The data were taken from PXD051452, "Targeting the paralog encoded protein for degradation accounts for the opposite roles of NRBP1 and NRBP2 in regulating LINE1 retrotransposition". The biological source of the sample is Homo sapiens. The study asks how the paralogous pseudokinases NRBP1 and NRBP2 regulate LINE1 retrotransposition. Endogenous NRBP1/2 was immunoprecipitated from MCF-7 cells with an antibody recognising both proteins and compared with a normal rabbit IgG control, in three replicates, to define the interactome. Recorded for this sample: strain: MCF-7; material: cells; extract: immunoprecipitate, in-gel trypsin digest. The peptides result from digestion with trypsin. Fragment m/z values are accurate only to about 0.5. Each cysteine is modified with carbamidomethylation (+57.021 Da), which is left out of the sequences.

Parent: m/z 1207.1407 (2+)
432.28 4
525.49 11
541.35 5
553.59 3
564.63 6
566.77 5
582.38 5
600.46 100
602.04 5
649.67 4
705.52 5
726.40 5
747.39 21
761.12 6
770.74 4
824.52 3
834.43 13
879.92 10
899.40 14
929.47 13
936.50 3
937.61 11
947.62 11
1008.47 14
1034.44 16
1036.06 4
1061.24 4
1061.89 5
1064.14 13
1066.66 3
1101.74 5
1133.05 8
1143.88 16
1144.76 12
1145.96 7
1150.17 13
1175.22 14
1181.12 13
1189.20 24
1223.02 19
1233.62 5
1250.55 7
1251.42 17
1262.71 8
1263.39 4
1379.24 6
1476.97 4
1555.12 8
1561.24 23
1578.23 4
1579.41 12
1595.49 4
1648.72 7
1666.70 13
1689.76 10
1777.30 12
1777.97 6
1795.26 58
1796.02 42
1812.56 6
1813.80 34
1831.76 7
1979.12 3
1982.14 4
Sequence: [Delta:H(2)C(2)]-DLSAAGIGLLAAATQSLSM[Oxidation]PASLGR
Chance of being right: 90%
Theoretical neutral mass: 2412.2683 Da
Bonds covered: 12 of 24
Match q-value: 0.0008
Protein: Matrin-3 (MATR3, P43243)
Protein positions: 20-44
Peak annotations: 432.28 is y4, 541.35 is b6, 582.38 is y6-H2O, 600.46 is y6, 747.39 is y7, 824.52 is b9, 834.43 is y8, 929.47 is y9-H2O, 937.61 is b10, 947.62 is y9, 1008.47 is b11, 1034.44 is y10, 1233.62 is b14-H2O, 1251.42 is b14, 1263.39 is y12, 1648.72 is b18-H2O, 1666.70 is b18, 1813.80 is b19, 1982.14 is b21